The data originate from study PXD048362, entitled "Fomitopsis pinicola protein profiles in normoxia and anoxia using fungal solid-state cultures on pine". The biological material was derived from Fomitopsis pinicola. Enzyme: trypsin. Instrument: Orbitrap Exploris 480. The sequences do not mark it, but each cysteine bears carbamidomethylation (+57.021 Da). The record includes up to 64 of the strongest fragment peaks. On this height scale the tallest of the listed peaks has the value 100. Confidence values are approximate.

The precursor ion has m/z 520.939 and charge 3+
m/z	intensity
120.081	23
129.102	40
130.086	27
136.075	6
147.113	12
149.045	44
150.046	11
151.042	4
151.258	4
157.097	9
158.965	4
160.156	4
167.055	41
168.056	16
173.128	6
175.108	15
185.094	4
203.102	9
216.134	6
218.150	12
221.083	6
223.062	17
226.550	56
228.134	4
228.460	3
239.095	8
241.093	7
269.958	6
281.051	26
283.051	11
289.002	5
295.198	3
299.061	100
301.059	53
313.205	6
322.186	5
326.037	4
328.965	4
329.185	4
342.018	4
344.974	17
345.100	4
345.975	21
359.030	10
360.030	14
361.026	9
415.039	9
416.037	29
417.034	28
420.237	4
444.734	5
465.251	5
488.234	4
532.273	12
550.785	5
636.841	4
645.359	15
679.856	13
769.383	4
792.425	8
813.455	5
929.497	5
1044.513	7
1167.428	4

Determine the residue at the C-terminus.
K (lysine).

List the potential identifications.
#1 TTSKVDHFLANEAK (99%)

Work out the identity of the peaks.
y1-H2O	129.102
y1-NH3	130.086
F immonium	120.081
a2	175.108
y6	645.359
y12(2+)	679.856
y2	218.150
y1	147.113
y5	532.273
b2	203.102
y7	792.425
y9	1044.513
b10(2+)	550.785
y8(2+)	465.251
b7	769.383
y3-H2O	329.185
b2-H2O	185.094

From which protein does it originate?
6-phosphogluconate dehydrogenase, decarboxylating (DAEQUDRAFT_719980, A0A165UEN0, Daedalea quercina), residues 37 to 50 (shared; other genes: 1).